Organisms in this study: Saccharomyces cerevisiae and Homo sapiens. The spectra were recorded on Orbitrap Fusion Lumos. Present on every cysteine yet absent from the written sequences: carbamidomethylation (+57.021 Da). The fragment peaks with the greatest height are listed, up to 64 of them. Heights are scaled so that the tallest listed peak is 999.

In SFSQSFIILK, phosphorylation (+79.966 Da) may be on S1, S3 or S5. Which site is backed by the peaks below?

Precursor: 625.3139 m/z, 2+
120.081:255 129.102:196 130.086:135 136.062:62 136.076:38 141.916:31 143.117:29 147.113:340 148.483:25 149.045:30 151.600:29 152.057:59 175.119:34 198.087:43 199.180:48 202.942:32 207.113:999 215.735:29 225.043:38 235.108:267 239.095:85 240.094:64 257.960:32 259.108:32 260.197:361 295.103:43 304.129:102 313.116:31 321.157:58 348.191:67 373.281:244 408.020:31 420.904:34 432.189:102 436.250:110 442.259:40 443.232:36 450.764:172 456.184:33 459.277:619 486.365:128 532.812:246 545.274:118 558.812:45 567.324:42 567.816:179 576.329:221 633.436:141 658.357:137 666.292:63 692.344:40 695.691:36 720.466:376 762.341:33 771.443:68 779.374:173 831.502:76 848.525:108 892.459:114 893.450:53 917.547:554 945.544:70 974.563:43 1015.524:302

Assigned site S3: SFS(ph)QSFIILK. S3 fits b2 at 235.108 and y8 at 1015.524; the alternative, S1, fails to. S3 fits y6 at 720.466 and y7 at 848.525; the alternative, S5, fails to.

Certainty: firm
Explained peaks: F immonium 120.081; y1-H2O 129.102; y1-NH3 130.086; y1 147.113; a2 207.113; b2 235.108; y2 260.197; b3-H3PO4 304.129; int(SFI) 348.191; y3 373.281; b4-H3PO4 432.189; y8-H3PO4++ 459.277; y4 486.365; y9-H3PO4++ 532.812; prec-H3PO4++ 576.329; y5 633.436; b6-H3PO4 666.292; y6 720.466; b7-H3PO4 779.374; y7-NH3 831.502; y7 848.525; b8-H3PO4 892.459; b8-H3PO4 isotope 893.450; y8-H3PO4 917.547; y8 1015.524